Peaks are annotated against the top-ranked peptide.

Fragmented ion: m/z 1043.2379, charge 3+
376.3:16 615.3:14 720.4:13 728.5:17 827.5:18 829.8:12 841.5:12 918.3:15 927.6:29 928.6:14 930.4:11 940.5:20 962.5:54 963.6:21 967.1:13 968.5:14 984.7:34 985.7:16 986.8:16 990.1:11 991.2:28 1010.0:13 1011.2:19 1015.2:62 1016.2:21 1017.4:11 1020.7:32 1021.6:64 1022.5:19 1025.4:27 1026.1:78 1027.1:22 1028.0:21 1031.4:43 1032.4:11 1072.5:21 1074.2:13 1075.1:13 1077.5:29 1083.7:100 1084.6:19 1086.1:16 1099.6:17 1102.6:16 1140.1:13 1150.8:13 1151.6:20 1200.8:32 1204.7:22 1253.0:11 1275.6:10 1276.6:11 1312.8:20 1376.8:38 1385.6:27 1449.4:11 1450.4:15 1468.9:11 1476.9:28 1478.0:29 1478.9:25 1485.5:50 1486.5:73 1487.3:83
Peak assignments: 376.3 is y1 +K[TMT6plex], 720.4 is y4 +NMV, 962.5 is y6 +IE, 1077.5 is y7 +D, 1151.6 is y17^2, 1200.8 is y18^2 +V, 1385.6 is y21^2 +QQI, 615.3 is b3 +[TMT6plex]-EQQ, 728.5 is b4 +I, 827.5 is b5 +V, 940.5 is b6 +I, 1026.1 is b15^2, 1083.7 is b16^2 +D, 1140.1 is b17^2 +I, 1204.7 is b18^2 +E, 1376.8 is b21^2 +NMV, 963.6 is y6 isotope
Putative IDs:
#1 [TMT6plex]-EQQIVIQSSGGLSK[TMT6plex]DDIENMVK[TMT6plex] and a sodium ion in place of a proton (+21.982 Da), position not fixed by the fragments: 90%
Source protein: Stress-70 protein, mitochondrial (Hspa9, P38647)
Position in protein: 542-563
Precursor neutral mass: 3126.692 Da

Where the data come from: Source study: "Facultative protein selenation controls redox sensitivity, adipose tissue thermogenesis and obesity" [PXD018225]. Species sampled: Mus musculus. Protease for the digest: trypsin. Note that the data were acquired on LTQ Orbitrap Velos with CID fragmentation. MS2 resolution: low (0.5 m/z tolerance).